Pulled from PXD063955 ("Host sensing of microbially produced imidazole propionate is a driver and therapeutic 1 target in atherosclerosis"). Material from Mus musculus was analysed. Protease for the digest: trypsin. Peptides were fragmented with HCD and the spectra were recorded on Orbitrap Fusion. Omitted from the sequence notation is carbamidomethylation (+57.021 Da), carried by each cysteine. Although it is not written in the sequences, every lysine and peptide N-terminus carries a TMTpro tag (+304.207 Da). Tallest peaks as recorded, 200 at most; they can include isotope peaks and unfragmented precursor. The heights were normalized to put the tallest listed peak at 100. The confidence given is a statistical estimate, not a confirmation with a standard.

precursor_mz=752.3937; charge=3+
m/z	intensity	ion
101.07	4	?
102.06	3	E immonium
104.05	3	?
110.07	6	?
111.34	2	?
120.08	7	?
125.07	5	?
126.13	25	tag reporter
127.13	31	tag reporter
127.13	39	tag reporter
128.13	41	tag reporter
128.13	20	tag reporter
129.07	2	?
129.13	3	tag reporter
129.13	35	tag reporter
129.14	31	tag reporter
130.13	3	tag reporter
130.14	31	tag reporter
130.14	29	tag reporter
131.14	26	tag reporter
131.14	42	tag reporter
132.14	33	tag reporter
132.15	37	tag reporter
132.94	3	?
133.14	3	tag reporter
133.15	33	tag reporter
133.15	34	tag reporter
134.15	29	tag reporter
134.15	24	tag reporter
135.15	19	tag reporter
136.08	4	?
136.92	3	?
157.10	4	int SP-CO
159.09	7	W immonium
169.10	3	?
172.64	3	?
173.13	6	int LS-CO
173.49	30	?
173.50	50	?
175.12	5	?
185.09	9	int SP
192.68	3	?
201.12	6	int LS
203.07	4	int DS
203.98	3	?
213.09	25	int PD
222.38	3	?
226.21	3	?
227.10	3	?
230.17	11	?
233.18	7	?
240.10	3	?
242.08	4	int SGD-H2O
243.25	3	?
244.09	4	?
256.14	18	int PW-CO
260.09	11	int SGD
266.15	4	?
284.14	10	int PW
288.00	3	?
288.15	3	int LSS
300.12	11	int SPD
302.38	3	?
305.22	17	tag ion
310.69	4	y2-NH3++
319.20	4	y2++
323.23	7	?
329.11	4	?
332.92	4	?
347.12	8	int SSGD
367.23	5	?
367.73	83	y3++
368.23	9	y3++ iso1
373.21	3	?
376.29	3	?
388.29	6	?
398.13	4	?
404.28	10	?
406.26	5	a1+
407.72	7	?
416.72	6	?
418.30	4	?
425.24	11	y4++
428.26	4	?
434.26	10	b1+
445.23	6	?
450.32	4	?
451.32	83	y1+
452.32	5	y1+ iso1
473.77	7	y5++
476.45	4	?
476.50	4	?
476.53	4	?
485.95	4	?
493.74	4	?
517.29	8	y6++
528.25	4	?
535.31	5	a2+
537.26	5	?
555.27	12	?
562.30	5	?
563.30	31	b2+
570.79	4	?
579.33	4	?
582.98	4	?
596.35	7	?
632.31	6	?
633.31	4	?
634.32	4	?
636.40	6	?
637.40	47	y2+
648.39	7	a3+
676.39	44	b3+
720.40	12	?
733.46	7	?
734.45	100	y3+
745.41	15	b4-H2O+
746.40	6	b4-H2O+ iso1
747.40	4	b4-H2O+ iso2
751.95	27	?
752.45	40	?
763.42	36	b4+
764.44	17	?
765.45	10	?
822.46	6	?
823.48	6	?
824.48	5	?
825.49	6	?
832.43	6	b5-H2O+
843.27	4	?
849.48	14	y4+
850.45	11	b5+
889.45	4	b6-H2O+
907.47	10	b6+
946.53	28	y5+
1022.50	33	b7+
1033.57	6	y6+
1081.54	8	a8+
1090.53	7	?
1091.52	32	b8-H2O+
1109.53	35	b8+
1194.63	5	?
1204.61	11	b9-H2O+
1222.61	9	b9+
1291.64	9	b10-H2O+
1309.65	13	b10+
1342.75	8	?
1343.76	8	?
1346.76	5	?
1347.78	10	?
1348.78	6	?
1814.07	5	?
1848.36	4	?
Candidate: EELSSGDSLSPDPWK
Chance of being right: 0.99
Alternative assignments: n/a
Modified residues: only the fixed ones
Mass error: -1.0 ppm
Cleavages seen: 14 of 14
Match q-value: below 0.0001
From protein: Afadin (Afdn, Q9QZQ1)
Location: 1501-1515
Taxon: Mus musculus
Observed mass: 2254.159 Da